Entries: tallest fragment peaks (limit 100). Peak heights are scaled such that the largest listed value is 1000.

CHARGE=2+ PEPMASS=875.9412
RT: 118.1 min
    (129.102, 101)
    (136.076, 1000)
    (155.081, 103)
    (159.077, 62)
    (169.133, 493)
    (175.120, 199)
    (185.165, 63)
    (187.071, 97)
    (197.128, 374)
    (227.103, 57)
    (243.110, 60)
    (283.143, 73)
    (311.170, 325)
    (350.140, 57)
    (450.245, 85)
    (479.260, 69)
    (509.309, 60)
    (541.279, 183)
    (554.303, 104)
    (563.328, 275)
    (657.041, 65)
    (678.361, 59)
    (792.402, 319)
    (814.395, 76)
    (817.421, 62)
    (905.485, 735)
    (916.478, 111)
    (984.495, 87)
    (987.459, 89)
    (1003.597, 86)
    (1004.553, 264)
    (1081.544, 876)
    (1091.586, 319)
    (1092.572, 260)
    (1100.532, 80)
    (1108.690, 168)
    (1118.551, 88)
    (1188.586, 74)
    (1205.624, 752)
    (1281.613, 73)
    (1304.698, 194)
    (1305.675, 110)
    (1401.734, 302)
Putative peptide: EGYPVNSVLNDIFGAR
Estimated probability: 99%
Also possible: -
Chemical formula: C78H119N21O25
Mass error: -0.4 ppm
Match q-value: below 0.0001
Protein: GTP pyrophosphokinase (IGS65_002275, A0AAX1K3H9)
Protein positions: 93-108
Order not fixed by the main ion series: E1-G2, F13-A15
Interpreted peaks:
136.076	imm. Y
159.077	a2
169.133	internal PV-CO
175.120	y1
187.071	b2
197.128	internal PV
311.170	internal PVN
350.140	b3
450.245	y4
563.328	y5
678.361	y6
792.402	y7
905.485	y8
1004.553	y9
1091.586	y10
1205.624	y11
1304.698	y12

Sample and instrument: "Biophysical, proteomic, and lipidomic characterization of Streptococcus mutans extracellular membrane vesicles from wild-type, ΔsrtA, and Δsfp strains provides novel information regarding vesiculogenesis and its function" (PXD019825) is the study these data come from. Taxonomy: Streptococcus mutans serotype C. Streptococcus mutans wild type and deletion mutants of sortase A and the 4'-phosphopantetheinyl transferase Sfp were compared. These runs are the proteomes of cytoplasmic membrane preparations from each strain. The design tests how the gene deletions change the membrane proteome. Sample details: material: cytoplasmic membrane; medium: Terleckyj defined medium; genotype: sfp deletion. Protease used: trypsin. Data were collected on Q Exactive HF.